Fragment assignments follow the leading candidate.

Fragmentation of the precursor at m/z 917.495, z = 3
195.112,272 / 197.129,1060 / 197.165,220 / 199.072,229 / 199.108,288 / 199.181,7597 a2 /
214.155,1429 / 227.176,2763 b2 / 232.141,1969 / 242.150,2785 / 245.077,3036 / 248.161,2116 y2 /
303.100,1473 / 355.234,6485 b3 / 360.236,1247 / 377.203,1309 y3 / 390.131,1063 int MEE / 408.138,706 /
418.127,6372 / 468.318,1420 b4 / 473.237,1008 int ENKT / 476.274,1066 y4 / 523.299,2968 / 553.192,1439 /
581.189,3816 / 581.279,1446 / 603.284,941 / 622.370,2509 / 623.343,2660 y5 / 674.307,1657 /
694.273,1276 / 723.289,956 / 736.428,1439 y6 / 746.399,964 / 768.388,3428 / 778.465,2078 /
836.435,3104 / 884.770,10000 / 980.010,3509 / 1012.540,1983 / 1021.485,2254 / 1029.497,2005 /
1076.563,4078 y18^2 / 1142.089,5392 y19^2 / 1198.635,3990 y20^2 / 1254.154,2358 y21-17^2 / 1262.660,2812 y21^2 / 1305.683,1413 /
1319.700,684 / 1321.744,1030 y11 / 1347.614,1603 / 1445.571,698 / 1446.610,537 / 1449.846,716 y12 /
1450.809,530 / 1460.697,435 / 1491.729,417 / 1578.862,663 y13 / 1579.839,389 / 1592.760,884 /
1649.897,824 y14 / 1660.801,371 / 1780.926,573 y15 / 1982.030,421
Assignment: LIQLMEEIMAEKENKTIIFVETK
P(correct): 99%
Share of listed intensity explained: 40% | Cleavages seen: 14 of 22 | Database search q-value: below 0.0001 | From protein: Probable ATP-dependent RNA helicase DDX17 (Ddx17, Q501J6) | Protein positions: 327-349 | Stretches of unproven order: E6-I8, E13-I17, T22-K23

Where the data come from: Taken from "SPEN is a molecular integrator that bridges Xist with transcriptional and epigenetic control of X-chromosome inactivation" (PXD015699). The sample was sourced from Mus musculus. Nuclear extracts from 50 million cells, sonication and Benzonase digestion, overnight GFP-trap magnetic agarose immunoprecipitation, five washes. Recorded for this sample: material: nuclear extract; extract: GFP-trap immunoprecipitate. Digestion was done with trypsin. MS/MS on Q Exactive HF-X, fragmentation by HCD.